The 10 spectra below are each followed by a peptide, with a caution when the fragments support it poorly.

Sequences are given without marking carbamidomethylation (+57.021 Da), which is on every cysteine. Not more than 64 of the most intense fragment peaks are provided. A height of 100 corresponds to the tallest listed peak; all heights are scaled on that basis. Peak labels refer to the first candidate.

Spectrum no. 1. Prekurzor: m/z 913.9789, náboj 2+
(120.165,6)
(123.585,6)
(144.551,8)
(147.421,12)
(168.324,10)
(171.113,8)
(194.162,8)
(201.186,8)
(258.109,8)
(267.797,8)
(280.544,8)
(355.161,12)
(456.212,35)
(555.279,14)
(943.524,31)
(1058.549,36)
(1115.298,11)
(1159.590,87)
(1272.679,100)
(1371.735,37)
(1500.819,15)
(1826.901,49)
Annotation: 943.524 -> y9, 1058.549 -> y10, 1159.590 -> y11, 1272.679 -> y12, 1371.735 -> y13, 1500.819 -> y14, 456.212 -> b4, 555.279 -> b5, 171.113 -> a2, 258.109 -> QE internal, 355.161 -> PQE internal
Matches:
- TPQEVITDATEIAVSPR 90%
Monoisotopic mass: 1825.9422 Da; Precursor error: +0.6 ppm; Share of listed intensity explained: 74%; Bond coverage: 6 of 16

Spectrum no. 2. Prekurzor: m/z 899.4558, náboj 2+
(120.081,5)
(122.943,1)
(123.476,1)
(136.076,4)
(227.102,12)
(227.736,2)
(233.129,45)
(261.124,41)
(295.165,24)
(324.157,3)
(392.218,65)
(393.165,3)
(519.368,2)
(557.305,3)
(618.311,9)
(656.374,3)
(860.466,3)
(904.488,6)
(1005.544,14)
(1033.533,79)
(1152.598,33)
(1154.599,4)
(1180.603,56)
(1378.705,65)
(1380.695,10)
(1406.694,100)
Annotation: 295.165 -> y2, 392.218 -> y3, 618.311 -> y5, 557.305 -> b5, 656.374 -> b6, 904.488 -> b8, 1033.533 -> b9, 1180.603 -> b10, 1406.694 -> b12, 1152.598 -> a10, 1378.705 -> a12, 227.102 -> PE internal, 233.129 -> PY-CO internal, 261.124 -> PY internal, 324.157 -> PEP internal, 120.081 -> immonium F, 136.076 -> immonium Y
Matches:
- LTGREVTFEFPEPYL 99%
Monoisotopic mass: 1796.8985 Da; Precursor error: -0.8 ppm; Share of listed intensity explained: 93%; Bond coverage: 7 of 14; Protein: Small ribosomal subunit protein eS7 (RpS7, Q962S0)

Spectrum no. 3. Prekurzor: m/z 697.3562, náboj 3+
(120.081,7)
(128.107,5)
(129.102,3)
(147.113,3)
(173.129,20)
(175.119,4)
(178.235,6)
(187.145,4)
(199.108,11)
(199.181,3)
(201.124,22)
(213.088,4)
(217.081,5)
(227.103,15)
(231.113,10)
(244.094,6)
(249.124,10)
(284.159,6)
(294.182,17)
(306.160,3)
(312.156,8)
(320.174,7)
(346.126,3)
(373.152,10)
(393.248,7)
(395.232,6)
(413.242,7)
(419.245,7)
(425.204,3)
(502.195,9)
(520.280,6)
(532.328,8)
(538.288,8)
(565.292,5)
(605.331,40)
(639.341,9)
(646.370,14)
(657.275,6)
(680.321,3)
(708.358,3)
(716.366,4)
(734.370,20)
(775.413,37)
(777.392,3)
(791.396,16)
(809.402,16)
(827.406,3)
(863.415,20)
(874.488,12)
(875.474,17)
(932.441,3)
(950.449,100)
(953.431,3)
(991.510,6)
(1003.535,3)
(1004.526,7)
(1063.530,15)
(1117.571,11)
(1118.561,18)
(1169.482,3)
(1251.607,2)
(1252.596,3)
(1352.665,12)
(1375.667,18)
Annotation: 147.113 -> y1, 294.182 -> y2, 393.248 -> y3, 605.331 -> y5, 734.370 -> y6, 863.415 -> y7, 950.449 -> y8, 1063.530 -> y9, 1251.607 -> y11, 1352.665 -> y12, 201.124 -> b2, 129.102 -> y1-H2O, 716.366 -> y6-H2O, 932.441 -> y8-H2O, 173.129 -> a2, 199.108 -> TP internal, 213.088 -> PD internal, 217.081 -> SE internal, 227.103 -> PE internal, 312.156 -> PDV internal, 346.126 -> SEE internal, 413.242 -> PTIT internal, 425.204 -> TPEP internal, 538.288 -> PEPTI internal, 639.341 -> PEPTIT internal, 120.081 -> immonium F
Matches:
- VTPEPTITSTISEEPDVFK 99%
Monoisotopic mass: 2089.0467 Da; Precursor error: +0.0 ppm; Share of listed intensity explained: 54%; Bond coverage: 11 of 18; Protein: Nesprin-1-like isoform X1 (LOC113497210, A0A7E5VVT2)

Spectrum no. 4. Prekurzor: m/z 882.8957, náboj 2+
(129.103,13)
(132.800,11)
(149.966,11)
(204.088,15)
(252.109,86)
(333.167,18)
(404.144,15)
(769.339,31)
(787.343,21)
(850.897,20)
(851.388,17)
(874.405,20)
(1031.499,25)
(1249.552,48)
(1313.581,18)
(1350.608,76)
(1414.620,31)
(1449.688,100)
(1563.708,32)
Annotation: 1313.581 -> y12, 1414.620 -> y13, 252.109 -> b2, 1031.499 -> y10-CH4SO, 1350.608 -> y13-CH4SO, 1449.688 -> y14-CH4SO, 333.167 -> b3-H2O, 850.897 -> p-CH4SO++
Matches:
- HNVTSMESM[Oxidation]LCAAAAR 35%
- HNVTSM[Oxidation]ESMLCAAAAR 20%
- another sequence or form 45%
The doubt is over which residue is modified.

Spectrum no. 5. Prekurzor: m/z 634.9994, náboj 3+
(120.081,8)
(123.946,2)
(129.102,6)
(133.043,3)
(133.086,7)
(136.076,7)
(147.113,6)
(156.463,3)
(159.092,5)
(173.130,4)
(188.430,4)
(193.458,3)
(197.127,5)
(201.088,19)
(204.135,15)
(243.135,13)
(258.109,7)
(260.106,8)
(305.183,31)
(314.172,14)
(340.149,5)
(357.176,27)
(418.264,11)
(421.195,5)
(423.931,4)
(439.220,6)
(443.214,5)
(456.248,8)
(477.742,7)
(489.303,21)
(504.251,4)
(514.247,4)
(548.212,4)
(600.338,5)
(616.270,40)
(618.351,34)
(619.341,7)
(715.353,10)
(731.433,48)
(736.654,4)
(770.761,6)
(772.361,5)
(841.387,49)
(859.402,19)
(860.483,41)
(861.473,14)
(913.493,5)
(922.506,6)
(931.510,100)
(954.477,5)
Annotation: 147.113 -> y1, 204.135 -> y2, 305.183 -> y3, 418.264 -> y4, 489.303 -> y5, 618.351 -> y6, 731.433 -> y7, 860.483 -> y8, 931.510 -> y9, 258.109 -> b2, 357.176 -> b3, 456.248 -> b4, 616.270 -> b5, 715.353 -> b6, 772.361 -> b7, 859.402 -> b8, 129.102 -> y1-H2O, 600.338 -> y6-H2O, 913.493 -> y9-H2O, 340.149 -> b3-NH3, 439.220 -> b4-NH3, 841.387 -> b8-H2O, 954.477 -> b9-H2O, 201.088 -> AE internal, 243.135 -> EL internal, 260.106 -> VC internal, 314.172 -> IAE internal, 443.214 -> AELE internal, 133.043 -> immonium C(cam)
Matches:
- QEVVCVGSIAELEALTGK 99%
Monoisotopic mass: 1901.9768 Da; Precursor error: -0.2 ppm; Share of listed intensity explained: 83%; Bond coverage: 16 of 17

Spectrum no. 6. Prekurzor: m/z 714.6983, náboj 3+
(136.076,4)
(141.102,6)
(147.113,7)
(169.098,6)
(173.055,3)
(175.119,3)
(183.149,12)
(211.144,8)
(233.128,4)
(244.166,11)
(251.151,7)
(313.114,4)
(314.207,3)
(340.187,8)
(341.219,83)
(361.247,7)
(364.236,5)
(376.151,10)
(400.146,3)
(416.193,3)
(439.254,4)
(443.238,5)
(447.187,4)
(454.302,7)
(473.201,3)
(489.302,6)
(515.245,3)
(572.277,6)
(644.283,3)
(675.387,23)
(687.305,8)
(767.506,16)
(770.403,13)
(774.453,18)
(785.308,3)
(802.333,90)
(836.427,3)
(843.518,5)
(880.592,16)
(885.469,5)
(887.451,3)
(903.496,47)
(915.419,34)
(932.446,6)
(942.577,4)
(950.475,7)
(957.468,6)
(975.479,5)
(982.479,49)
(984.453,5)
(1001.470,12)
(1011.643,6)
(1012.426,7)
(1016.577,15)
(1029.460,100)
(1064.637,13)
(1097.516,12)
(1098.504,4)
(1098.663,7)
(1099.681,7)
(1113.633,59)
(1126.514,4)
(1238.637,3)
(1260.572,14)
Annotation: 147.113 -> y1, 361.247 -> y3, 489.302 -> y4, 675.387 -> y5, 774.453 -> y6, 903.496 -> y7, 1016.577 -> y8, 1113.633 -> y9, 443.238 -> b4, 572.277 -> b5, 687.305 -> b6, 802.333 -> b7, 915.419 -> b8, 1029.460 -> b9, 1126.514 -> b10, 785.308 -> b7-NH3, 1012.426 -> b9-NH3, 1001.470 -> a9, 183.149 -> PL-CO internal, 211.144 -> PL internal, 340.187 -> PLE internal, 416.193 -> WQT internal, 439.254 -> PLEV internal
Matches:
- RGTQEDDLNPLEVWQTIK 99%
Monoisotopic mass: 2141.0753 Da; Precursor error: -1.0 ppm; Share of listed intensity explained: 56%; Bond coverage: 13 of 17; Protein: E3 ubiquitin-protein ligase (LOC113500132, A0A7E5W7Z3)

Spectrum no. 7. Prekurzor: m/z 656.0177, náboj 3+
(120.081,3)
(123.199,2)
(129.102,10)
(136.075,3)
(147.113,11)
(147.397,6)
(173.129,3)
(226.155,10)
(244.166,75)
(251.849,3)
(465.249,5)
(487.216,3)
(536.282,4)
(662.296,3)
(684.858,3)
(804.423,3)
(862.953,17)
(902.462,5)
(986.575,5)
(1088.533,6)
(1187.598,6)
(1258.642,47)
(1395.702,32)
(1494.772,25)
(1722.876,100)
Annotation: 147.113 -> y1, 244.166 -> y2, 902.462 -> b8, 1088.533 -> b10, 1187.598 -> b11, 1258.642 -> b12, 1395.702 -> b13, 1494.772 -> b14, 804.423 -> b15++, 1722.876 -> b16, 129.102 -> y1-H2O, 226.155 -> y2-H2O, 120.081 -> immonium F
Matches:
- ALERFEGVEGVAHVIDPK 99%
Monoisotopic mass: 1965.0320 Da; Precursor error: -0.4 ppm; Share of listed intensity explained: 86%; Bond coverage: 9 of 17; Protein: Dynein heavy chain, cytoplasmic (LOC113503403, A0A7E5WLB6)

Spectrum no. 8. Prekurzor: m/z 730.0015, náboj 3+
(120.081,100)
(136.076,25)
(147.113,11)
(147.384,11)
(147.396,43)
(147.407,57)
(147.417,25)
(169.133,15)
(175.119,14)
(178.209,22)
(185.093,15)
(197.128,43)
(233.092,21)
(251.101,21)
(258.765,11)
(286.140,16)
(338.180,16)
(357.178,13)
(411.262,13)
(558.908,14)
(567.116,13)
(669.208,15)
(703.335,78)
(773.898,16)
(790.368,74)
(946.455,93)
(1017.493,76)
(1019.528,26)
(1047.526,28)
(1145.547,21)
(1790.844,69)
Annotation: 175.119 -> y1, 338.180 -> y2, 703.335 -> y5, 790.368 -> y6, 946.455 -> y8, 1017.493 -> y9, 1145.547 -> y10, 1790.844 -> y17, 251.101 -> b2, 233.092 -> b2-H2O, 185.093 -> PS internal, 120.081 -> immonium F, 136.076 -> immonium Y
Matches:
- YSFPSAEGGFQAGVSPHMYR 90%
Monoisotopic mass: 2186.9844 Da; Precursor error: -0.8 ppm; Share of listed intensity explained: 61%; Bond coverage: 9 of 19; Protein: Ubiquitin carboxyl-terminal hydrolase (LOC113501723, A0A7E5WEZ2)

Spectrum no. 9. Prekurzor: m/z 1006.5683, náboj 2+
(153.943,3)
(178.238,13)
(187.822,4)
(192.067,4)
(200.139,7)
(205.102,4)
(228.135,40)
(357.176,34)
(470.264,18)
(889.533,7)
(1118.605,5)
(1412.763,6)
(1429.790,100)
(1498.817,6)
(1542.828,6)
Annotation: 889.533 -> y8, 1429.790 -> y13, 228.135 -> b2, 357.176 -> b3, 470.264 -> b4, 1412.763 -> y13-NH3, 200.139 -> a2
Matches:
- NLELLPNTLDALETSIKK 90%
Monoisotopic mass: 2011.1201 Da; Precursor error: +1.0 ppm; Share of listed intensity explained: 82%; Bond coverage: 5 of 17; Protein: Hermansky-Pudlak syndrome 1 protein homolog isoform X1 (LOC113497946, A0A7E5VZQ6)

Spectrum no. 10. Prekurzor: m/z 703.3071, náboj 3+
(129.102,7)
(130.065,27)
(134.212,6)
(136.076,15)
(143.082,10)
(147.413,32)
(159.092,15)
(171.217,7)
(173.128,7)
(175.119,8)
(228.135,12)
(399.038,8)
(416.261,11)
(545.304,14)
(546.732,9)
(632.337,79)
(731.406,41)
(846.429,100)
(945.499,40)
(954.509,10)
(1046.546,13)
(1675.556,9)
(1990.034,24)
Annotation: 175.119 -> y1, 416.261 -> y4, 545.304 -> y5, 632.337 -> y6, 731.406 -> y7, 846.429 -> y8, 945.499 -> y9, 1046.546 -> y10, 143.082 -> b2, 159.092 -> immonium W
Matches:
- AADDDDDGTWTVDVSEAAVR 90%
Monoisotopic mass: 2106.8978 Da; Precursor error: +0.8 ppm; Share of listed intensity explained: 66%; Bond coverage: 9 of 19; Protein: Eukaryotic translation initiation factor 5 (LOC113495776, A0A7E5VQ98)

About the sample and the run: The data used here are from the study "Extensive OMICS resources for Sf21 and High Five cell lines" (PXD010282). The study's record names Spodoptera frugiperda and Trichoplusia ni. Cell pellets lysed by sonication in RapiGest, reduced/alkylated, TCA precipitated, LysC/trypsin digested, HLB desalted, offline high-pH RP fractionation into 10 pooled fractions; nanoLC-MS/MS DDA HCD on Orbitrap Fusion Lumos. The proteins were cleaved with trypsin. These are deconvoluted peaks, so an ion of higher charge, the precursor included, can appear at its 1+ m/z.